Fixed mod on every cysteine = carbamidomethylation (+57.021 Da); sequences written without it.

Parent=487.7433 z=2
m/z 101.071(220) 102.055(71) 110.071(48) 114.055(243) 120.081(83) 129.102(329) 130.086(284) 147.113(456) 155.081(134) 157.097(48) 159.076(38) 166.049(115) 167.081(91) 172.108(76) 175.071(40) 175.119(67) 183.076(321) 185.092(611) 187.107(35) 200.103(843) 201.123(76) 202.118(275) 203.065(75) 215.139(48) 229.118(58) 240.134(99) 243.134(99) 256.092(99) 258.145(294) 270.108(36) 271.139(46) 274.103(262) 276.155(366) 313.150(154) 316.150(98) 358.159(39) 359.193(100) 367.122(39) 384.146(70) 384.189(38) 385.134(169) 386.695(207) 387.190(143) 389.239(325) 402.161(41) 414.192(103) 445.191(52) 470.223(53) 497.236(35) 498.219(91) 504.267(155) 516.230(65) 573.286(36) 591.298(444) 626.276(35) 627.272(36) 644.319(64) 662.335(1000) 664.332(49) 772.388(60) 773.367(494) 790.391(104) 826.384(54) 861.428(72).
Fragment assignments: 101.071 imm(Q) | 102.055 imm(E) | 114.055 b1 | 129.102 y1-18 | 130.086 y1-17 | 147.113 y1 | 157.097 a2 | 159.076 int AS | 167.081 b2-18 | 172.108 int AQ-28 | 175.071 int SD-28 | 185.092 b2 | 200.103 int AQ | 201.123 int DL-28 | 203.065 int SD | 215.139 int LE-28 | 229.118 int DL | 243.134 int LE | 256.092 int ASD-18 | 258.145 y2-18 | 271.139 int AQA | 274.103 int ASD | 276.155 y2 | 313.150 b3 | 316.150 int SDL | 358.159 int DLE | 384.189 b4 | 386.695 y7-18^2 | 387.190 y7-17^2 | 389.239 y3 | 402.161 int QASD | 445.191 int SDLE | 504.267 y4 | 573.286 y5-18 | 591.298 y5 | 644.319 y6-18 | 662.335 y6 | 772.388 y7-18 | 773.367 y7-17 | 790.391 y7 | 861.428 y8
Leading candidate: [Acetyl]-AAQASDLEK [0.99]
Monoisotopic mass: 973.4716 Da
Matched intensity: 80%
Cleavages seen: 8 of 8
Protein's organism: Homo sapiens
Order not shown by the fragments: none

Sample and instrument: Sample: Homo sapiens. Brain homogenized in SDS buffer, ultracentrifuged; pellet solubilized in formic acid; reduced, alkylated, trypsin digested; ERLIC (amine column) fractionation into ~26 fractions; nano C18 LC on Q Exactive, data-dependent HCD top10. The sample: run type: fraction series; material: post-mortem brain tissue; clinical group: dementia; fraction: ERLIC fraction 15. The digesting enzyme was trypsin. Ion dissociation was performed by HCD.